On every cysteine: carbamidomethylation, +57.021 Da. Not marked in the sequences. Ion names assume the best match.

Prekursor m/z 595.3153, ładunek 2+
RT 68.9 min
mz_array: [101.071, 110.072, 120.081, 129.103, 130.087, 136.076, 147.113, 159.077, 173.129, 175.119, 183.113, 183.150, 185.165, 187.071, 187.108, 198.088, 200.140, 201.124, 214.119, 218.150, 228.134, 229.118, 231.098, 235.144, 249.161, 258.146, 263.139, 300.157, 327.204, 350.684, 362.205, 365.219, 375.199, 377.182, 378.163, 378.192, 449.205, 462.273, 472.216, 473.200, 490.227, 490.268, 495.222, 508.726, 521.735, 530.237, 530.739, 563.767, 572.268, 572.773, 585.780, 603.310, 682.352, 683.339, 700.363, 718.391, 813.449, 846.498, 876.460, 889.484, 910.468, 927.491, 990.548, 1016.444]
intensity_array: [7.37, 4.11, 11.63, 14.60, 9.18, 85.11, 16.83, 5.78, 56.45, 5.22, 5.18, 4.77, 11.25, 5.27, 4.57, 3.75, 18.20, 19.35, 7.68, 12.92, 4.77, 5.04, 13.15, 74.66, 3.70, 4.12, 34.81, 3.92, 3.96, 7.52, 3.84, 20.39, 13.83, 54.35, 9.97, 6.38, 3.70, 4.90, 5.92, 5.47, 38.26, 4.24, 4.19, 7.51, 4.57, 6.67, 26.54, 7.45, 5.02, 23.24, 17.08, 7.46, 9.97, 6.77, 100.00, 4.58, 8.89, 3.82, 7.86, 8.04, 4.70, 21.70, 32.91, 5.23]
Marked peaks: 147.11 is y(1) +K | 375.20 is y(4) +GNG | 490.23 is y(5) +N(deam) | 603.31 is y(6) +I | 700.36 is y(7) +P | 350.68 is y(7)(2+) | 813.45 is y(8) +L | 927.49 is y(9) +N | 263.14 is b(2) +YV | 377.18 is b(3) +N | 490.27 is b(4) +L | 129.10 is y(1)-H2O | 130.09 is y(1)-NH3 | 187.11 is y(2)-NH3 | 473.20 is y(5)-NH3 | 683.34 is y(7)-NH3 | 910.47 is y(9)-NH3 | 235.14 is a(2) | 462.27 is a(4) | 200.14 is internal-NL-CO | 201.12 is internal-IN(deam)-CO | 214.12 is internal-VN | 228.13 is internal-NL | 229.12 is internal-IN(deam) | 327.20 is internal-VNL | 136.08 is imm. Y
Proposed sequence: YVNLPIN(deam)GNGK - 95%
Modified residues: deamidation on N7
Molecular formula: C53H84N14O17
Mass error: +1.8 ppm
From protein: Glutathione S-transferase P (GSTP1, P09211)
Protein positions: 199-209
Measured neutral mass: 1188.616 Da
Order not shown by the fragments: Y1-V2, G8-G10

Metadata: The sample was prepared from Homo sapiens. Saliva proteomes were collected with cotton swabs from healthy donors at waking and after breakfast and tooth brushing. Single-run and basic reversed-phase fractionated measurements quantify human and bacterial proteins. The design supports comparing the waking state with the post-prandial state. The sample: material: saliva; clinical group: healthy; fraction: 3. Peptides were fragmented with HCD.